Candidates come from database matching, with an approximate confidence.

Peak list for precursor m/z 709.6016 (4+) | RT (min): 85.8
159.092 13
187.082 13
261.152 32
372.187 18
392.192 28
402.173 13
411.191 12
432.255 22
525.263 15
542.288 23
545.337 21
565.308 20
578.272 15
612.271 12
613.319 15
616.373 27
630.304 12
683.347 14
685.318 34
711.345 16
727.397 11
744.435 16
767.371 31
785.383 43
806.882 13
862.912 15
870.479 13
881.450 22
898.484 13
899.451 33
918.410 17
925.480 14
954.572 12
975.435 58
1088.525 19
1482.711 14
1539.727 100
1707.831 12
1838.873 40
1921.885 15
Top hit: VGNTGLWGLVNNAGISGHLGPNEWMNK (firm)
Modifications: none; Precursor error: -5.3 ppm; Matched intensity: 68%; Bond coverage: 16 of 26; Source protein: Retinol dehydrogenase 16 (Rdh16, P50170); Residues: 101-127; Taxon: Rattus norvegicus; Observed mass: 2834.377 Da
Annotated peaks: 1539.727 is y14, 975.435 is y8, 785.383 is b8, 1838.873 is y17, 685.318 is y12(2+), 261.152 is y2, 767.371 is b8-H2O, 392.192 is y3, 542.288 is b6, 881.450 is b9-NH3, 1088.525 is y9, 372.187 is b4, 918.410 is y7, 711.345 is b7-NH3, 525.263 is b6-NH3, 578.272 is y4, 862.912 is y16(2+), 1482.711 is y13, 898.484 is b9, 402.173 is y6-H2O(2+), 159.092 is imm W, 870.479 is a9, 411.191 is y6(2+)

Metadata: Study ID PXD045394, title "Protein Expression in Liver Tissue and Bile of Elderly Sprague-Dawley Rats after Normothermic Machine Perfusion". Organism of origin: Rattus norvegicus. Liver tissue homogenized and lyophilized; bile after 6 h perfusion; FASP digestion and desalting; nanoHPLC (UltiMate 3000) coupled to ESI-QTOF Impact II; ProteinScape label-free quantification, emPAI for bile. Conditions of this sample: strain: Sprague-Dawley; material: liver tissue. Proteins were cut into peptides with trypsin. The data come from impact II.